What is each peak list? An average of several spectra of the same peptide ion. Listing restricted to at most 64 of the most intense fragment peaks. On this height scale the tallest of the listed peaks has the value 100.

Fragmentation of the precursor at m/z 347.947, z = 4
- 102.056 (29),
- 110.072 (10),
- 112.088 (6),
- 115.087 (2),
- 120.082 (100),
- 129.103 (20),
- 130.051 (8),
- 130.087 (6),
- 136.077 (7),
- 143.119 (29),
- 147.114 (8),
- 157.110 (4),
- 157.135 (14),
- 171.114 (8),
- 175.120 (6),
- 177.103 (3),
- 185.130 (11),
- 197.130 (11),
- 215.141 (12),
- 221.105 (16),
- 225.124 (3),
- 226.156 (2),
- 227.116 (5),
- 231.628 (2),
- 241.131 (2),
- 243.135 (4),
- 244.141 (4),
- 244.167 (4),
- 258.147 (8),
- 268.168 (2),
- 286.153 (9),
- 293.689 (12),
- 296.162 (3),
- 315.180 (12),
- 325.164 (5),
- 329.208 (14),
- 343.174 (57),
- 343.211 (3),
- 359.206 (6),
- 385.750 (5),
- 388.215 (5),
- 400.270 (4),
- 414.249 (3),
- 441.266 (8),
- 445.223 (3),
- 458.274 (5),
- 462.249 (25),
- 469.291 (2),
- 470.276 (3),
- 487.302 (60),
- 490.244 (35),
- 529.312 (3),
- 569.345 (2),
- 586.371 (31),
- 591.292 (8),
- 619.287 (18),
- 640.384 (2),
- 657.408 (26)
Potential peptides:
#1 REGFELAVSRPK (very strong, 99%)
Modifications: none
Elemental formula: C61H101N19O18
Calculated monoisotopic mass: 1387.7572 Da
Explained intensity: 86%
Protein match: Large ribosomal subunit assembly factor BipA (bipA, P0DTT0)
Location: 375-386
Organism: Escherichia coli
Residues whose order the peaks leave open: R1-E2
Peaks accounted for:
m/z 102.056: immonium E
m/z 112.088: immonium R-NH3
m/z 120.082: immonium F
m/z 129.103: y_1-H2O
m/z 130.087: y_1-NH3
m/z 143.119: int. AV-CO
m/z 147.114: y_1
m/z 157.135: int. LA-CO
m/z 171.114: int. AV
m/z 185.130: int. LA
m/z 215.141: int. EL-CO
m/z 225.124: int. EL-H2O
m/z 226.156: y_2-H2O
m/z 243.135: int. EL
m/z 244.141: int. SR
m/z 244.167: y_2
m/z 258.147: int. AVS
m/z 286.153: b_2
m/z 293.689: y_5 2+
m/z 315.180: a_3
m/z 325.164: b_3-H2O
m/z 329.208: y_6 2+
m/z 343.174: b_3
m/z 343.211: int. VSR
m/z 385.750: y_7 2+
m/z 400.270: y_3
m/z 414.249: int. AVSR
m/z 441.266: y_8-H2O 2+
m/z 462.249: a_4
m/z 469.291: y_4-H2O
m/z 470.276: y_4-NH3
m/z 487.302: y_4
m/z 490.244: b_4
m/z 569.345: y_5-NH3
m/z 586.371: y_5
m/z 591.292: a_5
m/z 619.287: b_5
m/z 640.384: y_6-NH3
m/z 657.408: y_6

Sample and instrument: Source species: Escherichia coli. Spectra were acquired by HCD fragmentation.